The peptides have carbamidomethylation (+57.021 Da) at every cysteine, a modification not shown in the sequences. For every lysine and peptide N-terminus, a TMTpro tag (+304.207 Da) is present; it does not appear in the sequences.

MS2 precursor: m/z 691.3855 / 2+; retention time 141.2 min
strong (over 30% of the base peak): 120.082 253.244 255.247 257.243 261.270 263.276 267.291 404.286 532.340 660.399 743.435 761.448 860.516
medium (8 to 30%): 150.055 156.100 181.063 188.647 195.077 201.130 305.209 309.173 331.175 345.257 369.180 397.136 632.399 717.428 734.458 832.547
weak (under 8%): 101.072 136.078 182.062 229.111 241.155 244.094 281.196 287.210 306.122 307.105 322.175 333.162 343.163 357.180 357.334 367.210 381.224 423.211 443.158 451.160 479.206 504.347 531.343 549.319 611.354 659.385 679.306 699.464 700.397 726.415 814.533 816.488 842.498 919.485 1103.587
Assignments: [(761.448, "b4"), (532.340, "b2"), (660.399, "b3"), (743.435, "b4-H2O"), (860.516, "b5"), (404.286, "b1"), (120.082, "Imm-F"), (632.399, "a3"), (842.498, "b5-H2O"), (504.347, "a2"), (101.072, "Imm-Q"), (343.163, "int. VQD")]
Call: VQQTVQDLF
Est. probability: 0.98
Mods: only the fixed ones | Molecular formula: C56[13C]7H101N13[15N]2O19 | Monoisotopic mass: 1380.7574 Da | Error: -0.7 ppm | Intensity explained: 28% | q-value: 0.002 | Observed mass: 1380.756 Da | Specificity: one end was not made by the enzyme | Stretches of unproven order: Q6-F9

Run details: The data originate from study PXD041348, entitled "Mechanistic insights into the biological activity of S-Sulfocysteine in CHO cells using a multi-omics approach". The sample was taken from Cricetulus griseus. Sample details: run type: fraction series; strain: CHO-K1 GS; material: cells; extract: tryptic peptides, high pH reversed-phase fraction; fraction: fraction 2. The protein sample was treated with trypsin for digestion. Acquired on timsTOF Pro.